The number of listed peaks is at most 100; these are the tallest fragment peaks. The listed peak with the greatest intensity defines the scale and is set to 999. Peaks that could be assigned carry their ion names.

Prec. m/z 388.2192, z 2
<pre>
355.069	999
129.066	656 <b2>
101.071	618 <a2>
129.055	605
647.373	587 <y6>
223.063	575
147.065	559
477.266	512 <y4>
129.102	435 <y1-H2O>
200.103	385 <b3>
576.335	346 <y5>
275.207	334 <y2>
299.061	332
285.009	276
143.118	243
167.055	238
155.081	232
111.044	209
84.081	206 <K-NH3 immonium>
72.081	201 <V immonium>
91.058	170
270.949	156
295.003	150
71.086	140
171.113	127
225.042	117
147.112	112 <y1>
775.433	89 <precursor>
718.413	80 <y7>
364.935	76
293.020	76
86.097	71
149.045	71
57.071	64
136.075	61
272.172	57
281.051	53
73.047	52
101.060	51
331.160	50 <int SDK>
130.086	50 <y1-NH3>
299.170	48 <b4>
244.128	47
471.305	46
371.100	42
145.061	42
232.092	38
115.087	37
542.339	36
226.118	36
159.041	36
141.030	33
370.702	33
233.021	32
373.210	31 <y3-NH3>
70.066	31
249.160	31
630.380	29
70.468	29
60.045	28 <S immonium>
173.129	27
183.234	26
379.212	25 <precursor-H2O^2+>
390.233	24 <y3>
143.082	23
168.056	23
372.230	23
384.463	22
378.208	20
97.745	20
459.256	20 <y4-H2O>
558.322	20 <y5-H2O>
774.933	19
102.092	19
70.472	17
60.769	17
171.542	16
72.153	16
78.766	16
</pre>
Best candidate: GAAVSDKK (99%)
Mods: none
Elemental formula: C32H58N10O12
Mass error: +0.4 ppm
Matched intensity: 42%
Species: Flavobacterium johnsoniae
Neutral mass: 774.424 Da
Peptide ends: one end was not made by the enzyme

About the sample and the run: The analysed material came from Flavobacterium johnsoniae. Conditions of this sample: strain: CJ1827 (streptomycin-resistant derivative of ATCC 17061); material: cell lysate; medium: Casitone Yeast Extract (CYE); extract: anti-GFP co-immunoprecipitation after DSSO cross-linking. For digestion, trypsin was used. The mass spectrometer was Q Exactive Plus. The software merged each recognised isotope cluster into one peak at charge 1.